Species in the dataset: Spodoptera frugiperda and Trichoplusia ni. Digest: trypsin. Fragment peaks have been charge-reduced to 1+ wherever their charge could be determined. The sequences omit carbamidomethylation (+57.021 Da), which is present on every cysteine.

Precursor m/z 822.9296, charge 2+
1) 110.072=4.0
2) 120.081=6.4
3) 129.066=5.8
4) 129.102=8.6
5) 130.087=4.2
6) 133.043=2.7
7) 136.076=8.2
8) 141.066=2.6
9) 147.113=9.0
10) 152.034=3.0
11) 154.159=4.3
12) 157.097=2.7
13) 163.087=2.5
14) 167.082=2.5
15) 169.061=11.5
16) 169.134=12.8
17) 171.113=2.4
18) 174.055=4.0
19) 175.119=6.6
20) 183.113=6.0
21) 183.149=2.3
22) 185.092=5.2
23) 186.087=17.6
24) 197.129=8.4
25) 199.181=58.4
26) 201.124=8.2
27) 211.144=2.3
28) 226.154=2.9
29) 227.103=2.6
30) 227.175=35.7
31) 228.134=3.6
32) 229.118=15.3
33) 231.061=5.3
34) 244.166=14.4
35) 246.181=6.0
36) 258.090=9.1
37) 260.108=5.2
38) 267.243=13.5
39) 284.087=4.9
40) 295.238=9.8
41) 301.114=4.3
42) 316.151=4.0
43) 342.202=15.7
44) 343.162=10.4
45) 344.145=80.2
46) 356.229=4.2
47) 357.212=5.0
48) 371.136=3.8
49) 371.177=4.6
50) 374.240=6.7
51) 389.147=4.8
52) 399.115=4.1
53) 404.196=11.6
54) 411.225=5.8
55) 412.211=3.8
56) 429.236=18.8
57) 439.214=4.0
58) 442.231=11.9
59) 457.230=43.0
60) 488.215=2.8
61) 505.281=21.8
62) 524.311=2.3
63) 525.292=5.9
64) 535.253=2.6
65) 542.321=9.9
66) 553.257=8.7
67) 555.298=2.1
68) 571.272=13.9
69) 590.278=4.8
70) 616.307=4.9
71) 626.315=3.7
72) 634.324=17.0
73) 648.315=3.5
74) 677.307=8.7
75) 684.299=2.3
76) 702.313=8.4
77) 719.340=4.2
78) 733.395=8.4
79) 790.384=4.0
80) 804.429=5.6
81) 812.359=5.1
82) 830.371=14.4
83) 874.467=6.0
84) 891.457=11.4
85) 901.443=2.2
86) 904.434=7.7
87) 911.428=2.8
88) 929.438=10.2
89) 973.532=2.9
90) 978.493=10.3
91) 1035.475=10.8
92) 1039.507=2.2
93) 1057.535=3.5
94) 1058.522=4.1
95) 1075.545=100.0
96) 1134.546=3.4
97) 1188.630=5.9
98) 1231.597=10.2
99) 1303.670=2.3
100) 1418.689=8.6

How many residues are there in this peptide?
Peptide length = 15 residues.

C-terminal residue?
Lysine, written K.

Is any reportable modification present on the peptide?
No, none to report.

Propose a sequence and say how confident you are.
#1 ILDDLPSSAVEMQVK: 0.99

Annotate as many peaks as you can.
147.113 = y1, 246.181 = y2, 374.240 = y3, 505.281 = y4, 634.324 = y5, 733.395 = y6, 804.429 = y7, 891.457 = y8, 978.493 = y9, 1075.545 = y10, 1188.630 = y11, 1418.689 = y13, 227.175 = b2, 342.202 = b3, 457.230 = b4, 129.102 = y1-H2O, 130.087 = y1-NH3, 356.229 = y3-H2O, 357.212 = y3-NH3, 616.307 = y5-H2O, 1057.535 = y10-H2O, 1058.522 = y10-NH3, 439.214 = b4-H2O, 199.181 = a2, 429.236 = a4, 157.097 = int(PS-CO), 167.082 = int(PS-H2O), 171.113 = int(AV), 183.149 = int(LP-CO), 185.092 = int(PS), 201.124 = int(LD-CO), 211.144 = int(LP), 228.134 = int(QV), 229.118 = int(LD), 231.061 = int(DD), 260.108 = int(MQ), 343.162 = int(PSSA), 344.145 = int(LDD), 371.136 = int(EMQ-H2O), 389.147 = int(EMQ), 442.231 = int(PSSAV), 488.215 = int(VEMQ), 571.272 = int(PSSAVE)

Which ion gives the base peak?
m/z 1075.545 represents y10, namely the last 10 residues (PSSAVEMQVK), charge 1+.

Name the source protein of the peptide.
PHD and RING finger domain-containing protein 1 isoform X1 (LOC118276440, A0A9R0F5F7, Spodoptera frugiperda), residues 2011 to 2025; the same sequence is also encoded elsewhere (other genes: 2).

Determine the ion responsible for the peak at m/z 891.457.
That peak, m/z 891.457, is y8: the last 8 residues (SAVEMQVK), charge 1+.